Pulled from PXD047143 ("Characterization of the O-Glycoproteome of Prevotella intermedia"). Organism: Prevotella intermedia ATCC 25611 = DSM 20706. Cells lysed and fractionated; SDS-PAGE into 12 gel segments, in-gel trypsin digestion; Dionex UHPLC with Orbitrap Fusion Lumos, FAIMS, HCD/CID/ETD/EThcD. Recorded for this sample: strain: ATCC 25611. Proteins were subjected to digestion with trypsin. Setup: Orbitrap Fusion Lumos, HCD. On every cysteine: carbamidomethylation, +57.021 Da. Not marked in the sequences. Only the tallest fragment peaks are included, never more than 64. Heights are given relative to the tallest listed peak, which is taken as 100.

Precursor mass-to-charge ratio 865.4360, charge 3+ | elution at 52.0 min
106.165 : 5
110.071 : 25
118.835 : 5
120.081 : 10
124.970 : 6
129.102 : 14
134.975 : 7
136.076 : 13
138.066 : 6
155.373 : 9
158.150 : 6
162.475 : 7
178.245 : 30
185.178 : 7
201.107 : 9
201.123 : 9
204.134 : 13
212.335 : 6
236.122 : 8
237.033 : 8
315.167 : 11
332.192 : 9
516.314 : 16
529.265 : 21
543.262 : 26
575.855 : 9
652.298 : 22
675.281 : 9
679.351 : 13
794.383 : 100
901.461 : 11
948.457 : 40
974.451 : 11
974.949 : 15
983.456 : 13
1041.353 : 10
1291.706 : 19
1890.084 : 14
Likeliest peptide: DRFFLDPGHMSPMLYSALALQGK
ID confidence: probable
Mods: none; Formula: C118H180N30O32S2; Monoisotopic mass: 2593.2821 Da; Error: +1.6 ppm; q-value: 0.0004; Precursor neutral mass: 2593.286 Da; Order not shown by the fragments: D1-L5, P7-G8, M10-S11, P12-A17, A19-L20, G22-K23
Peak identities: 794.383 -> b6 | 948.457 -> b8 | 543.262 -> b9++ | 110.071 -> imm(H) | 652.298 -> b11++ | 1291.706 -> y12 | 516.314 -> y5 | 974.949 -> b17-H2O++ 13C | 129.102 -> y1-H2O | 136.076 -> imm(Y) | 679.351 -> b5 | 983.456 -> b17++ | 204.134 -> y2 | 974.451 -> b17-H2O++ | 315.167 -> y3-NH3 | 120.081 -> imm(F) | 332.192 -> y3